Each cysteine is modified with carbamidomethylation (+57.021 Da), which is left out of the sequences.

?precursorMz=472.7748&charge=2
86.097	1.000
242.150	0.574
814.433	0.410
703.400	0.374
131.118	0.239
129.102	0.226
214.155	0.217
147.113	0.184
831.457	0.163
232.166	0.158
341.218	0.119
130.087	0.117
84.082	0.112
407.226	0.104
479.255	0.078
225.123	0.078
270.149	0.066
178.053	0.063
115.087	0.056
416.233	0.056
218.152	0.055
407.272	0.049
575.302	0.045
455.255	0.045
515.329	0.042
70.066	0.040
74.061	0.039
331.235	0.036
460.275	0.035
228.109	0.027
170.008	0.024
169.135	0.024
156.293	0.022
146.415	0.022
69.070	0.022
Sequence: IQKDEIAK
Assignment confidence: 99%
Other candidates: none close
PTMs: none; Formula: C41H73N11O14; Precursor error: +1.3 ppm; Intensity explained: 77%; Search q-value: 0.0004; Taxon: Flavobacterium johnsoniae; Observed mass: 943.535 Da; Residues the ladder does not order: none
Peak annotations: L/I immonium at 86.097, b2+ at 242.150, y7-NH3+ at 814.433, y6+ at 703.400, y1-H2O+ at 129.102, a2+ at 214.155, y1+ at 147.113, y7+ at 831.457, y1-NH3+ at 130.087, K-NH3 immonium at 84.082, y7-H2O++ at 407.226, b2-NH3+ at 225.123, y7++ at 416.233, y2+ at 218.152, y5+ at 575.302, y3+ at 331.235, y4+ at 460.275

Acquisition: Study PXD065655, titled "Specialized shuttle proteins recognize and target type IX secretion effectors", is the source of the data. The specimen is from Flavobacterium johnsoniae. Recorded for this sample: strain: CJ1827 (streptomycin-resistant derivative of ATCC 17061); material: cell lysate; medium: Casitone Yeast Extract (CYE); extract: anti-GFP co-immunoprecipitation after DSSO cross-linking. The sample was digested using trypsin. Measurements were performed with Q Exactive Plus as the instrument. Fragments with a clear isotope pattern were recalculated as singly charged ions.